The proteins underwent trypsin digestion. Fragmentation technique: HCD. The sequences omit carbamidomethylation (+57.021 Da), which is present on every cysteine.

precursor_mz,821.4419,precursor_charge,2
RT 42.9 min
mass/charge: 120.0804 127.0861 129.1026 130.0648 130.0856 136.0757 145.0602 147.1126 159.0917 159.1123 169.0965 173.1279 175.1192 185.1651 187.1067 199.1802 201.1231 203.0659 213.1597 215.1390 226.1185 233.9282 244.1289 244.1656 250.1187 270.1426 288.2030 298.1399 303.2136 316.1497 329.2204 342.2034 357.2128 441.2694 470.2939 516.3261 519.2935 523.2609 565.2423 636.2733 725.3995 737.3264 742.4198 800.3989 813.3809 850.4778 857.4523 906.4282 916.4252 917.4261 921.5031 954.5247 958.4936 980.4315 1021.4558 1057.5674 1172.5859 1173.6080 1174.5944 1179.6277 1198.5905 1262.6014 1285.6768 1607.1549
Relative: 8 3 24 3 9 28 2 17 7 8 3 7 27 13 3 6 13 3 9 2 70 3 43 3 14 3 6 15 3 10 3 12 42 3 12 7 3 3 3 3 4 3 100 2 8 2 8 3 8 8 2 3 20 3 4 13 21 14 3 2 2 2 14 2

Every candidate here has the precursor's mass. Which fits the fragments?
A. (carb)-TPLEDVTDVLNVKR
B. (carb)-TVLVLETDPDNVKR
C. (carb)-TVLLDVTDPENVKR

Candidate C.

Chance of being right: 99%
Assignments:
- y1, 175.12
- y2, 303.21
- y4, 516.33
- y6, 742.42
- y7, 857.45
- y8, 958.49
- y9, 1057.57
- y10, 1172.59
- y11, 1285.68
- b1, 145.06
- b2, 244.13
- b3, 357.21
- b4, 470.29
- y6-NH3, 725.40
- b2-H2O, 226.12
- a3, 329.22
- VT-CO internal, 173.13
- VL-CO internal, 185.17
- VT internal, 201.12
- VL internal, 213.16
- DVT-H2O internal, 298.14
- DVT internal, 316.15
- LLD internal, 342.20
- VLLD internal, 441.27